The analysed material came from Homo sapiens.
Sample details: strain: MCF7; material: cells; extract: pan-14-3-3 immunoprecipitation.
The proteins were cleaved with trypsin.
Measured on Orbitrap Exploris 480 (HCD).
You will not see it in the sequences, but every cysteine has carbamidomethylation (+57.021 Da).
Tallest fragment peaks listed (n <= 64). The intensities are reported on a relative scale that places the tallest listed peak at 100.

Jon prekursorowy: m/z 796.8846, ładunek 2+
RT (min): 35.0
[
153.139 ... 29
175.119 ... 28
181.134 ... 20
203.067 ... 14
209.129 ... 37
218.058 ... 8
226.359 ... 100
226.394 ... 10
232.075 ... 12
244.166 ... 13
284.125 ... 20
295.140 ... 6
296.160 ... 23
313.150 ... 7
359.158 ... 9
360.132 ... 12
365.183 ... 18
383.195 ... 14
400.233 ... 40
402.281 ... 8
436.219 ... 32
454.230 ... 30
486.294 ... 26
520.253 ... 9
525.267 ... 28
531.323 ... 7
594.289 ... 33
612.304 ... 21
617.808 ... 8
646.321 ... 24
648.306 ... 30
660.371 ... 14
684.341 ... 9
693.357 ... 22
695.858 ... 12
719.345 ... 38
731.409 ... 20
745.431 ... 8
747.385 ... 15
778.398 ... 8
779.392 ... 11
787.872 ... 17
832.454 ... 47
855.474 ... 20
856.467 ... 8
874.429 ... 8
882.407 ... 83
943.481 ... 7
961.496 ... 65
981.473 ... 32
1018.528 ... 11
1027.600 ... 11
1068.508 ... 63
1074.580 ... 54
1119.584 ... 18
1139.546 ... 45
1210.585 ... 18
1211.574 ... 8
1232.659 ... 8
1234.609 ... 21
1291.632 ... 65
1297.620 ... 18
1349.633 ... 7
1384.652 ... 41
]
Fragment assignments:
175.119,y1 +R
402.281,y3 +VK
531.323,y4 +E
660.371,y5 +E
731.409,y6 +A
832.454,y7 +T
961.496,y8 +E
1074.580,y9 +L
1234.609,y10 +C
617.808,y10(2+)
1291.632,y11 +G
646.321,y11(2+)
695.858,y12(2+) +V
203.067,b2 +DS
359.158,b4 +VG
943.481,y8-H2O
284.125,b3-H2O
787.872,precursor-H2O(2+)
Likeliest peptide: DSVGCLETAEEVKR (99%)
Modified residues: only the fixed ones; Chemical formula: C64H109N19O26S; Monoisotopic mass: 1591.7512 Da; Precursor error: +2.2 ppm; Bonds covered: 11 of 13; Protein: Myosin-9 (MYH9, P35579); Neutral mass: 1591.755 Da; Order taken from the database: D1-S2, V12-K13